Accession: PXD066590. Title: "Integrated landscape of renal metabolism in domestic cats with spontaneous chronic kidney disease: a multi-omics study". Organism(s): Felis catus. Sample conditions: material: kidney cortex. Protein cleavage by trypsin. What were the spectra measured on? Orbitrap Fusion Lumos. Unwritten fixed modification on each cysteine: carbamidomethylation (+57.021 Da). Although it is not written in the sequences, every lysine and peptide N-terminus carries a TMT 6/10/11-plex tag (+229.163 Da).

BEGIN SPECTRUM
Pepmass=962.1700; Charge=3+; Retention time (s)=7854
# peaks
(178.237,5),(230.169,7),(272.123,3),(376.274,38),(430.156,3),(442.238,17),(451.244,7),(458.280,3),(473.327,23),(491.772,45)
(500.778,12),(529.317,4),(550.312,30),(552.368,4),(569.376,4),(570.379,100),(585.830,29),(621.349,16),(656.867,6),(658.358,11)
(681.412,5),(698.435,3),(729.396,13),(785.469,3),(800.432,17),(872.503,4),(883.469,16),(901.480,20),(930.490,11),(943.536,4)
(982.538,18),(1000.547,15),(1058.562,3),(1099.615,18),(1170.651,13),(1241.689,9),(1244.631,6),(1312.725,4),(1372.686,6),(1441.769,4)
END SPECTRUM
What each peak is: 376.274 is y1; 473.327 is y2; 570.379 is y3; 698.435 is y4; 785.469 is y5; 872.503 is y6; 943.536 is y7; 1058.562 is y8; 1244.631 is y10; 1372.686 is y12; 458.280 is b2; 529.317 is b3; 658.358 is b4; 729.396 is b5; 800.432 is b6; 901.480 is b7; 1000.547 is b8; 1099.615 is b9; 1170.651 is b10; 1241.689 is b11; 1312.725 is b12; 1441.769 is b13; 552.368 is y3-H2O; 681.412 is y4-NH3; 883.469 is b7-H2O; 982.538 is b8-H2O; 272.123 is int. AEA; 230.169 is cleaved tag
Top candidate: EVAEAATVVAAAEAGAGEDASSQPPK (0.99)
Mods: only the fixed ones
Backbone bonds with an ion: 22 of 25
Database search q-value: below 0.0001
Source protein: Enoyl reductase (ER) domain-containing protein (VAT1, A0ABI7WPM1)
Neutral mass: 2883.488 Da
Order not shown by the fragments: E1-V2, G15-A16, G17-E18